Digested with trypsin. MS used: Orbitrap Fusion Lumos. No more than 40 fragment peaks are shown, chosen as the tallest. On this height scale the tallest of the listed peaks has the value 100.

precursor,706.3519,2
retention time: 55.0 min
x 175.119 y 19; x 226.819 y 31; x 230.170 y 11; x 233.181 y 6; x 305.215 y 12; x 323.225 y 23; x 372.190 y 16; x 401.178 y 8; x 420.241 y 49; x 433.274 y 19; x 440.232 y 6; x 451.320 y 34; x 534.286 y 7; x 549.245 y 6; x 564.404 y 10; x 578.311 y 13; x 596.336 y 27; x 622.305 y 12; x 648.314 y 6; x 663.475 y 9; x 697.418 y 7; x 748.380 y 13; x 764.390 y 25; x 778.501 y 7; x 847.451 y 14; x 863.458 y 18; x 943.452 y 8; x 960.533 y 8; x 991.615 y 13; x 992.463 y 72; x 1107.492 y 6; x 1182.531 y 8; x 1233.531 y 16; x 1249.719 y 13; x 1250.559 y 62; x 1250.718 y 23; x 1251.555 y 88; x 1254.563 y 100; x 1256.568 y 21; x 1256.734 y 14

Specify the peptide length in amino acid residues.
Number of residues: 9.

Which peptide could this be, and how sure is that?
{"[TMTpro]-DGTWVMNER": 0.99}

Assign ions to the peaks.
y1 175.12 | whole tag 305.22 | y3-NH3 401.18 | b1 420.24 | y4 549.25 | b3 578.31 | y5 648.31 | b4 764.39 | b5 863.46 | y8 992.46

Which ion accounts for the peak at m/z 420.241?
m/z 420.241 is identified as b1, representing the first residue (D), charge 1+.